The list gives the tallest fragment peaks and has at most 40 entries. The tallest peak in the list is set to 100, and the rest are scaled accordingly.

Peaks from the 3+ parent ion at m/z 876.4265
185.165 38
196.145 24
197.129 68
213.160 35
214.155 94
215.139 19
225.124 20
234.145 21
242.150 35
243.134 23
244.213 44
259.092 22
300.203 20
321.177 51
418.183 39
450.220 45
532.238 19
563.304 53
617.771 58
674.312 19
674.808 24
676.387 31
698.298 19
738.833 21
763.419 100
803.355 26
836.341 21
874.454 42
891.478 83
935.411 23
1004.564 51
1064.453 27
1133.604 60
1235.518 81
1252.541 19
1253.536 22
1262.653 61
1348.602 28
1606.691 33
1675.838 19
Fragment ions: y2 +SK at 234.145, y3 +S at 321.177, y4 +E at 450.220, y5 +L at 563.304, y6 +L at 676.387, y7 +S at 763.419, y8 +Q at 891.478, y9 +I at 1004.564, y10 +E at 1133.604, y11 +E at 1262.653, y15 at 1675.838, b2 +QI at 242.150, b11 at 1252.541, y8-NH3 at 874.454, b2-NH3 at 225.124, b6-H2O at 698.298, b7-NH3 at 836.341, b7-H2O²⁺ at 418.183, b8-NH3 at 935.411, b9-NH3 at 1064.453, b9-H2O²⁺ at 532.238, b11-NH3 at 1235.518, b11-H2O²⁺ at 617.771, b12-NH3 at 1348.602, b12-H2O²⁺ at 674.312, b12-NH3²⁺ at 674.808, b13-H2O²⁺ at 738.833, b14-NH3 at 1606.691, b14-H2O²⁺ at 803.355, a2 at 214.155, internal IE-CO at 215.139, internal IE at 243.134, internal EE at 259.092, b11 M+1 at 1253.536
Potential peptides: {"QIESEEHVEGNIEEIQSLLESSK": "99%"}
Formula: C110H179N29O45
Mass error: -1.3 ppm
Explained intensity: 85%
Bonds covered: 13 of 22
Source protein: Calponin-homology (CH) domain-containing protein (EHI_156420, C4M4E1)
Protein's organism: Entamoeba histolytica
Order not fixed by the main ion series: Q1-I2, E3-V8, E9-N11, S22-K23

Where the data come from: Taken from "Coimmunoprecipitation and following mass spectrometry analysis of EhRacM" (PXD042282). The biological source of the sample is Entamoeba histolytica HM-1:IMSS. The study asks which proteins bind the Rho small GTPase EhRacM, a negative regulator of macropinocytosis in Entamoeba histolytica. HA-tagged EhRacM and an empty HA vector (mock) were expressed in trophozoites, crosslinked, and immunoprecipitated with anti-HA. Three independent co-IP pairs were analysed by shotgun proteomics. Sample conditions: strain: HM-1:IMSS; material: trophozoites; genotype: empty vector (pEhEx-HA mock); treatment: DSP crosslinking; medium: BIS medium; extract: anti-HA co-immunoprecipitation eluate. Protein digestion was performed with trypsin. Instrument: Orbitrap Fusion Lumos.